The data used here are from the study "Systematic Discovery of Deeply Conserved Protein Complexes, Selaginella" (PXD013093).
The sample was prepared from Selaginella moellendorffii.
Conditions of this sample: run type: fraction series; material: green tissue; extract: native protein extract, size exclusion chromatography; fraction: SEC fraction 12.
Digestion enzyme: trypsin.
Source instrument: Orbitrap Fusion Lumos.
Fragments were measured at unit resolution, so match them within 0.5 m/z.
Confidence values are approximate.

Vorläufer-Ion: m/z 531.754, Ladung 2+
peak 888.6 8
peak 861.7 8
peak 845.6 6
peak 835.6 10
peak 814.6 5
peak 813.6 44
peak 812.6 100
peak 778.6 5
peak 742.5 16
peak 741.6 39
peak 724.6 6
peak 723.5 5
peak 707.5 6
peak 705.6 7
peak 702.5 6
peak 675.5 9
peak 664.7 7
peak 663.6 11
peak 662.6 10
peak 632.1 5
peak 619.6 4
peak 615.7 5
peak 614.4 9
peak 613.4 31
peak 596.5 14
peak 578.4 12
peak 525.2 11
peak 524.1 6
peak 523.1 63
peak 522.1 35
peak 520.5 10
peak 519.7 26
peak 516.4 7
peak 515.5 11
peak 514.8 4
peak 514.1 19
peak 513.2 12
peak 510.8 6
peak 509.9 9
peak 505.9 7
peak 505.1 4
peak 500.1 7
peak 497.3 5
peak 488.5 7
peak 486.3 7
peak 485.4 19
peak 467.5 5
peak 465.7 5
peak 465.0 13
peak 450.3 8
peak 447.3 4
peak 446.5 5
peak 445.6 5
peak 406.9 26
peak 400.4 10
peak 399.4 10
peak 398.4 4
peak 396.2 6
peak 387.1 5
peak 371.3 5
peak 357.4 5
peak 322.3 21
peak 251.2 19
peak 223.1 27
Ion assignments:
485.4,y3 +YFR
613.4,y4 +Q
741.6,y5 +Q
812.6,y6 +A
406.9,y6++
488.5,y7++ +Y
251.2,b2 +SY
450.3,b4 +AQ
578.4,b5 +Q
888.6,b7 +YF
467.5,y3-H2O
322.3,b3 or y2
523.1,precursor-H2O++
486.3,y3 iso1
614.4,y4 iso1
742.5,y5 iso1
813.6,y6 iso1
Candidates:
#1 SYAQQYFR	secure, 99%
Modifications: none
Molecular formula: C49H67N13O14
Monoisotopic mass: 1061.4930 Da
Share of listed intensity explained: 51%
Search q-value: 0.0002
Measured neutral mass: 1061.493 Da
Order taken from the database: Y6-F7